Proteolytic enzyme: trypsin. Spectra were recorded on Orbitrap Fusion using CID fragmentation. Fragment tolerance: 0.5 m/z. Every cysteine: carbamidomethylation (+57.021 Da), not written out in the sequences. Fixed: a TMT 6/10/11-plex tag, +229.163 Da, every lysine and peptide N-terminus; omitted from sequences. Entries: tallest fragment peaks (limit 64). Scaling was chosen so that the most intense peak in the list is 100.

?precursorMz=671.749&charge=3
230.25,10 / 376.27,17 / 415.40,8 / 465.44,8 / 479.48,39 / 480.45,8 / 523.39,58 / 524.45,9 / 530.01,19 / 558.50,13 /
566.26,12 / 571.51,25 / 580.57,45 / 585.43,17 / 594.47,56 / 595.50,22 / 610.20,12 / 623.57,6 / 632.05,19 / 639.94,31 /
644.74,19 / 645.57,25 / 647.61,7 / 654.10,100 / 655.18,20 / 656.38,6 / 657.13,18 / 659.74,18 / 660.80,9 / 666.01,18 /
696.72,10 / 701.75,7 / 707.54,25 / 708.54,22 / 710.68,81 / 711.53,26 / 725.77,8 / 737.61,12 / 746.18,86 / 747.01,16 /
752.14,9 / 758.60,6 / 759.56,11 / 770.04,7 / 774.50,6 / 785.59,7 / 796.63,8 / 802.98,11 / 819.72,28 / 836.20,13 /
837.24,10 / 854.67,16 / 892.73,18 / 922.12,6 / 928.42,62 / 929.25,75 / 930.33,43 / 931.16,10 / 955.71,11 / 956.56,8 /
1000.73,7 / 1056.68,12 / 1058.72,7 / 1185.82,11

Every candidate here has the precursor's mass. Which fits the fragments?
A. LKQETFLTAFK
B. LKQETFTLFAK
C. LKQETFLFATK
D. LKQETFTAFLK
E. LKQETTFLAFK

E = LKQETTFLAFK.

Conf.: 0.99
Fragment matches:
* 654.10 = b7^2
* 746.18 = b9^2
* 710.68 = b8^2
* 523.39 = y2
* 594.47 = y3
* 580.57 = b6^2
* 479.48 = b4^2
* 819.72 = b10^2
* 707.54 = y4
* 571.51 = b6-H2O^2
* 595.50 = y3 iso1
* 530.01 = b5^2
* 666.01 = precursor-H2O^3
* 376.27 = y1
* 854.67 = y5
* 836.20 = y10^2
* 1056.68 = y7
* 1185.82 = y8
* 955.71 = y6
* 524.45 = y2 iso1
* 956.56 = y6 iso1
* 1058.72 = b5